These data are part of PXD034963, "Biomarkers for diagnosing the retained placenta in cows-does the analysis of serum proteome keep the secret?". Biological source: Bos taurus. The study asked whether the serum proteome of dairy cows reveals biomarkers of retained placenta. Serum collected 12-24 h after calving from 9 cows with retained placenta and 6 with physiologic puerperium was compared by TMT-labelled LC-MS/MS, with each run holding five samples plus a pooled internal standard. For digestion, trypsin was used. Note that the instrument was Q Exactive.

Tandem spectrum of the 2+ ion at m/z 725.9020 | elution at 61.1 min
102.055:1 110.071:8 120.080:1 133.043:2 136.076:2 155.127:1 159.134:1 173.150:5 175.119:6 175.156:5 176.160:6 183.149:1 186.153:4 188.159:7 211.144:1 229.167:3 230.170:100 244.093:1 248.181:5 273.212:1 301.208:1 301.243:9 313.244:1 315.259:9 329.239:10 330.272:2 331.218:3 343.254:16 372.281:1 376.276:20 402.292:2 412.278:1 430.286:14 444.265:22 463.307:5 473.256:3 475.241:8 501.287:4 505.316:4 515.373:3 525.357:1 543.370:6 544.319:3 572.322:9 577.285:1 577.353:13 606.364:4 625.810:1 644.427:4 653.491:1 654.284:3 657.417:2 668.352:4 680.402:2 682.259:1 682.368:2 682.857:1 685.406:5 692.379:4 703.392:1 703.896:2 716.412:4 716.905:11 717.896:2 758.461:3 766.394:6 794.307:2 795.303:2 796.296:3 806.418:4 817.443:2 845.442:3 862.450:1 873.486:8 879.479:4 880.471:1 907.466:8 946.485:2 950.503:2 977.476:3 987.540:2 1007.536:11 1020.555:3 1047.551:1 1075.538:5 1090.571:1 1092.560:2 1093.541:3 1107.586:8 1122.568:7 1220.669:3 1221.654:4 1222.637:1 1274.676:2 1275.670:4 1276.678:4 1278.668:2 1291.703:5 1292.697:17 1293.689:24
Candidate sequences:
* [TMT6plex]-VDGALC[Carbamidomethyl]TEK[TMT6plex] (confidence 99%)
Mods: a TMT 6/10/11-plex tag on the N-terminus, carbamidomethylation on C6 and a TMT 6/10/11-plex tag on K9
Elemental formula: C56[13C]8H109N13[15N]2O20S
Theoretical neutral mass: 1449.7903 Da
Bonds covered: 8 of 8
Protein match: Hemopexin (HPX, Q3SZV7)
Taxon: Bos taurus
Measured neutral mass: 1449.789 Da
Order not shown by the fragments: none
Peak assignments:
376.276 → y(1) +K[TMT6plex]
505.316 → y(2) +E
606.364 → y(3) +T
766.394 → y(4) +C[Carbamidomethyl]
879.479 → y(5) +L
1007.536 → y(7) +GA
1122.568 → y(8) +D
329.239 → b(1) +[TMT6plex]-V
444.265 → b(2) +D
501.287 → b(3) +G
572.322 → b(4) +A
685.406 → b(5) +L
845.442 → b(6) +C[Carbamidomethyl]
946.485 → b(7) +T
862.450 → y(5)-NH3
301.243 → a(1)
657.417 → a(5)
817.443 → a(6)
244.093 → int. DGA
102.055 → Imm-E
133.043 → Imm-C(cam)
230.170 → whole tag